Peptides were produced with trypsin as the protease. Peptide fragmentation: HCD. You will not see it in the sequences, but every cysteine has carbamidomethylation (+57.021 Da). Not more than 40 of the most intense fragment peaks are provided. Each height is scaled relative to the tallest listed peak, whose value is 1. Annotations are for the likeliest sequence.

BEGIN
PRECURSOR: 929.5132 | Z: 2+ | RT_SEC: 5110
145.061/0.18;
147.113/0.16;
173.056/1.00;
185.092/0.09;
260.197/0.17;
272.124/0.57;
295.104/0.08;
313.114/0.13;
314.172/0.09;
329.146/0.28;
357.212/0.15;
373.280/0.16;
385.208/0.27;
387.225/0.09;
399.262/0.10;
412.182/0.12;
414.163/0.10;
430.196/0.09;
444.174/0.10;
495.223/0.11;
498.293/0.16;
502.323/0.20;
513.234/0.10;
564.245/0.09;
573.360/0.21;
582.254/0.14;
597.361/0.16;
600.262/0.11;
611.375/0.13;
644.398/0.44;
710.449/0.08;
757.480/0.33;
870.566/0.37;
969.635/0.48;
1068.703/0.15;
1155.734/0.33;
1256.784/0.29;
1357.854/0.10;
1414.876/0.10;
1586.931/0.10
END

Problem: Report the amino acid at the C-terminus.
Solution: K, that is, lysine.

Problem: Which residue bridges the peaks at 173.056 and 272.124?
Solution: A residue mass of 99.068, that of valine (V), matches the observed gap of 99.068.

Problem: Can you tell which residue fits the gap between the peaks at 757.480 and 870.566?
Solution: Peak-to-peak difference 113.086; matches leucine or isoleucine (L/I), residue mass 113.084.

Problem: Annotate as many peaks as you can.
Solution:
147.113	y_1 +K
260.197	y_2 +L
373.280	y_3 +L
502.323	y_4 +E
573.360	y_5 +A
644.398	y_6 +A
757.480	y_7 +I
870.566	y_8 +I
969.635	y_9 +V
1068.703	y_10 +V
1155.734	y_11 +S
1256.784	y_12 +T
173.056	b_1 +(carb)-E
272.124	b_2 +V
329.146	b_3 +G
444.174	b_4 +D
145.061	a_1
314.172	int AEL
385.208	int IAAE
387.225	int TSVV
399.262	int SVVI

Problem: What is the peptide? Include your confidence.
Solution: (carb)-EVGDGTTSVVIIAAELLK - confident

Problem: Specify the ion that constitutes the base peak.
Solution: m/z 173.056: b_1, the first residue (E), charge 1+.

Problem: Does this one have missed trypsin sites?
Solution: None present.